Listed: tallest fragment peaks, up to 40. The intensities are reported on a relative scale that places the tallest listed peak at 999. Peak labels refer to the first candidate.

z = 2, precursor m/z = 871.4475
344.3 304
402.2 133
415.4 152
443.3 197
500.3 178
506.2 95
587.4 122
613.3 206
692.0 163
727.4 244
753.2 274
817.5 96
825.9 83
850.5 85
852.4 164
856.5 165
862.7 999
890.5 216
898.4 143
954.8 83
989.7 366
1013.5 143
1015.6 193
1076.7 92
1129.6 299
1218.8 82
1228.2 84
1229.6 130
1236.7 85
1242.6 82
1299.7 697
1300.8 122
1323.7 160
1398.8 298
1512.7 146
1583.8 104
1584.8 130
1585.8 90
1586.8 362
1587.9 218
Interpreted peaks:
506.2	y4
753.2	y6 +SC(cam)
852.4	y7 +V
1015.6	y8 +Y
1129.6	y9 +N
1242.6	y10 +L
1299.7	y11 +G
1398.8	y12 +V
344.3	b1 +(tmt)-N
443.3	b2 +V
500.3	b3 +G
727.4	b5 +LN
890.5	b6 +Y
989.7	b7 +V
1076.7	b8 +S
1236.7	b9 +C(cam)
1323.7	b10 +S
402.2	y3-NH3
415.4	a2
862.7	precursor-H2O++
1300.8	y11 iso1
ID: (tmt)-NVGLNYVSC(cam)SPFR (99%)
Mods: a TMT 6/10/11-plex tag on the N-terminus and carbamidomethylation on C9; Share of listed intensity explained: 67%; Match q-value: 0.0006; Protein match: Pyruvate, phosphate dikinase (PPDK, A0SNX6); Protein positions: 842-854; Organism: Paratrimastix pyriformis; Observed mass: 1740.880 Da; Order taken from the database: P11-R13

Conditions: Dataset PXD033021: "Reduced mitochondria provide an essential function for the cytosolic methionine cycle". The sample was taken from Paratrimastix pyriformis. Experimental condition: material: cells; tmt channels: differential centrifugation subcellular fractions (LOPIT). Protease used: trypsin. Spectra from Orbitrap Fusion, fragmentation method CID. Fragment tolerance: 0.5 m/z.